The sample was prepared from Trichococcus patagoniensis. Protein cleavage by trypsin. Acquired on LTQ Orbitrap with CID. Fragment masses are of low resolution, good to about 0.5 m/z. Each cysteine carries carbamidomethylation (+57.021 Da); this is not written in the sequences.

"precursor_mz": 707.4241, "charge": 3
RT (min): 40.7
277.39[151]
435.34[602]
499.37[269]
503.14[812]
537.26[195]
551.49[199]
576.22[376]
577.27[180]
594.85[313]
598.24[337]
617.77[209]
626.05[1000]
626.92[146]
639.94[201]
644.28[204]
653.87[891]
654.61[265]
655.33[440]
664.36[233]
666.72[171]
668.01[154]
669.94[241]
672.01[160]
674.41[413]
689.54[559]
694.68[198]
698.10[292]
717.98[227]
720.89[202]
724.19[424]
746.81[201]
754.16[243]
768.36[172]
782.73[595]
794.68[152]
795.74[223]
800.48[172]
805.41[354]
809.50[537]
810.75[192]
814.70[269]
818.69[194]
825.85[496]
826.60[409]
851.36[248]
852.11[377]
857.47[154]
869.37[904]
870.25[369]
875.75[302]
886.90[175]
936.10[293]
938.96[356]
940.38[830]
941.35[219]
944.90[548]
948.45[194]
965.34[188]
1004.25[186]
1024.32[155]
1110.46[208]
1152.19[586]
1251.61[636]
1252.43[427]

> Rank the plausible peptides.
GLTVVDTGAPIKVPVGLGTLGR
Probability correct: 99%

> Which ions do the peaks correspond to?
435.34 = y9^2, 503.14 = y5, 626.05 = b13^2, 653.87 = y13^2, 689.54 = y14^2, 717.98 = y15^2, 724.19 = b15^2, 768.36 = y16^2, 800.48 = b17-H2O^2, 809.50 = b17^2, 825.85 = y17^2, 851.36 = y9-H2O, 869.37 = y9, 870.25 = y9 13C, 875.75 = y18^2, 936.10 = b20-H2O^2, 944.90 = b20^2, 1024.32 = b11, 1251.61 = b13, 1252.43 = b13 13C

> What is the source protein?
ATP synthase subunit beta (atpD, A0A2T5IN88), residues 75 to 96.

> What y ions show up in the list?
y5, y9, y13, y14, y15, y16, y17 and y18.

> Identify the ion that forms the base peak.
m/z 626.05 is b13^2: the first 13 residues (GLTVVDTGAPIKV), charge 2+.